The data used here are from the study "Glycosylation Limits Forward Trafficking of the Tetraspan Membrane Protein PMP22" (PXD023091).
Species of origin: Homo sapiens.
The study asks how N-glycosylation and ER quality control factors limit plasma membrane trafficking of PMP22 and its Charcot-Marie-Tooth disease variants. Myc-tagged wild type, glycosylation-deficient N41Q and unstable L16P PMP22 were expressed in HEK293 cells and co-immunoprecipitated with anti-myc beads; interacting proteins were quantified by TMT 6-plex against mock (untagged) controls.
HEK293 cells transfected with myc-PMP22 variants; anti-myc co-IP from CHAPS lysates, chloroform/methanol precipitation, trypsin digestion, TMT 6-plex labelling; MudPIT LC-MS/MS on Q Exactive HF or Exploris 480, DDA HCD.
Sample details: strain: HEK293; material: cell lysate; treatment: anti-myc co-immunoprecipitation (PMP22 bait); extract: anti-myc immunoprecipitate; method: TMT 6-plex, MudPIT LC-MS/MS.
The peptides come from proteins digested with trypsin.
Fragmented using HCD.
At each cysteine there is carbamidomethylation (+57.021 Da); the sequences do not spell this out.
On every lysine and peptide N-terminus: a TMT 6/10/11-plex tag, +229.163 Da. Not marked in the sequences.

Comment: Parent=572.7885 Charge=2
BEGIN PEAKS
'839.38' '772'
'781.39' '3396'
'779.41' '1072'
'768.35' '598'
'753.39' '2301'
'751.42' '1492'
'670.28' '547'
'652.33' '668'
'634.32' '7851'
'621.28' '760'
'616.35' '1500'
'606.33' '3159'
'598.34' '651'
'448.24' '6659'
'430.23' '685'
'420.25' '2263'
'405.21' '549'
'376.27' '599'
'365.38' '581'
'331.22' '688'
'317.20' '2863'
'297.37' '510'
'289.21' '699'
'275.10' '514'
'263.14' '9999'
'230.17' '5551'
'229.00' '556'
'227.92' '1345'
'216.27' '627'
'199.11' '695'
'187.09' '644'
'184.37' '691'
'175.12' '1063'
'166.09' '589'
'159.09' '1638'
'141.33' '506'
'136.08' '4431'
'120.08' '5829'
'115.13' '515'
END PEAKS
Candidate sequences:
1. SMWFTPF (prob. 0.98)
Elemental formula: C54[13C]4H78N9[15N]O12S
Monoisotopic mass: 1143.5626 Da
Protein match: Protein virilizer homolog (VIRMA, Q69YN4)
Organism: Homo sapiens
Measured neutral mass: 1143.562 Da
Order not fixed by the main ion series: none
Peak assignments: {"120.08": "F immonium", "159.09": "W immonium", "166.09": "y1", "199.11": "int TP", "230.17": "cleaved tag", "263.14": "y2", "289.21": "a1", "317.20": "b1", "420.25": "a2", "430.23": "b2-H2O", "448.24": "b2", "606.33": "a3", "634.32": "b3", "753.39": "a4", "781.39": "b4"}